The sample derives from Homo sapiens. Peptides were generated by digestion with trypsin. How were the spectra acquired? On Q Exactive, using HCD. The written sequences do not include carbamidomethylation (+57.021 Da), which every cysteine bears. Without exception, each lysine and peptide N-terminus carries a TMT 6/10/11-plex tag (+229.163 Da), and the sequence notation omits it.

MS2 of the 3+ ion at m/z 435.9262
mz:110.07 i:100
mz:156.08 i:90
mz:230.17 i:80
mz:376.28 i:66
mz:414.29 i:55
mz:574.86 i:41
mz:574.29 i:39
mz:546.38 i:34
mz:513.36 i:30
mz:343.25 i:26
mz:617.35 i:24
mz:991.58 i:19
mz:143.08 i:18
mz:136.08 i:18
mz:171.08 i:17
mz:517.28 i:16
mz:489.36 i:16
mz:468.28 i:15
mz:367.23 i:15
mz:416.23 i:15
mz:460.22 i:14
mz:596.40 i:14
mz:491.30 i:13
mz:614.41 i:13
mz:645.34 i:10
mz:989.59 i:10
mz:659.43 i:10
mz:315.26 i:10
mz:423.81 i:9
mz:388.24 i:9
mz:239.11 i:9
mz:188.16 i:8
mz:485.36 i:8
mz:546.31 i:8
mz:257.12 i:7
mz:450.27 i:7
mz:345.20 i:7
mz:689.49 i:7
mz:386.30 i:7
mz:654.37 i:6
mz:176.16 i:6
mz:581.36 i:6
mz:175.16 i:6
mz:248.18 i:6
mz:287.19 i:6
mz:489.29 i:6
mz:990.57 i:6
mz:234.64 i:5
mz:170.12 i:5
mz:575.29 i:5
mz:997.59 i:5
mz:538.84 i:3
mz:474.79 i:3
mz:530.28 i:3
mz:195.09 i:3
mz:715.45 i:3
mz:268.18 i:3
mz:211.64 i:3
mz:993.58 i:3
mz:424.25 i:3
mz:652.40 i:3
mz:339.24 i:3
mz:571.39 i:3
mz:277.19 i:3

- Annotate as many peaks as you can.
  110.07,immonium H
230.17,tag ion
376.28,y1
136.08,immonium Y
468.28,b2
367.23,b1
491.30,y2
450.27,b2-H2O
654.37,y3
581.36,b3
234.64,b2 2+
652.40,b4
339.24,a1

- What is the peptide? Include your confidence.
  HTLAYDK [0.99]

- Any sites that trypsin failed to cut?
  None present.

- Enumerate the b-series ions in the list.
  b1, b2, b3 and b4.

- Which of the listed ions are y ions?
  y1, y2 and y3.

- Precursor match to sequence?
  With a calculated m/z of 435.9238, the error comes to +5.6 ppm.